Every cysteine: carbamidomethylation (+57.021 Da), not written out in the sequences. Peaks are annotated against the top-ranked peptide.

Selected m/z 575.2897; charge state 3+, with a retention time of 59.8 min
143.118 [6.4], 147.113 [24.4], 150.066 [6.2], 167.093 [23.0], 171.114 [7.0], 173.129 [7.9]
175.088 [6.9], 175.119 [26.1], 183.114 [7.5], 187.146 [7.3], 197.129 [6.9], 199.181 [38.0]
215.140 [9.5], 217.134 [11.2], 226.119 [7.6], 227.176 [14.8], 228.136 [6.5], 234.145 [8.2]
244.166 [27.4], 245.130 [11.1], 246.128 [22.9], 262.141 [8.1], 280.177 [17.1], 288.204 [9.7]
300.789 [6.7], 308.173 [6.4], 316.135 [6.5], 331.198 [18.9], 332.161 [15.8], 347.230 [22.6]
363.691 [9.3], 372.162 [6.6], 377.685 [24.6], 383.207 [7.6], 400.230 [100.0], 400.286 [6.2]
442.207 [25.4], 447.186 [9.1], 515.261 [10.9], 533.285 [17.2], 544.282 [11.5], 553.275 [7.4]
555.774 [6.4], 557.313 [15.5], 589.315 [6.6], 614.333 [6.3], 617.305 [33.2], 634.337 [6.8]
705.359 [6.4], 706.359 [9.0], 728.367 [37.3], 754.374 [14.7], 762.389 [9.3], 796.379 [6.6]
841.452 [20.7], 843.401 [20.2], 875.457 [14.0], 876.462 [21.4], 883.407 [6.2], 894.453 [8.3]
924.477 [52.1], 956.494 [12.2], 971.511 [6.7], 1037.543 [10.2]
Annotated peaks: 175.12 y1+ | 400.23 y3+ | 515.26 y4+ | 614.33 y5+ | 728.37 y6+ | 841.45 y7+ | 617.31 b5+ | 754.37 b6+ | 377.69 b6++ | 883.41 b7+ | 442.21 b7++ | 555.77 b9++ | 383.21 y3-NH3+ | 589.32 a5+
Likeliest peptide: SRFPEHELNVDPQR (99%)
Mods: none
Elemental formula: C74H114N24O24
Error: +2.0 ppm
Share of listed intensity explained: 34%
Backbone bonds with an ion: 8 of 13
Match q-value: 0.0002
Source protein: Hypoxia up-regulated protein 1 (Hyou1, Q63617)
Position in protein: 118-131
Taxon: Rattus norvegicus

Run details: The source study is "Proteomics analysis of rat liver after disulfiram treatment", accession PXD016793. The sample comes from Rattus norvegicus. The sample: strain: Sprague-Dawley; material: liver; treatment: none (standard diet alone); dose: 0 mg/kg body weight; medium: standard diet; time: 12 weeks. The proteins had been digested by trypsin. Instrument = Q Exactive; fragmentation = HCD.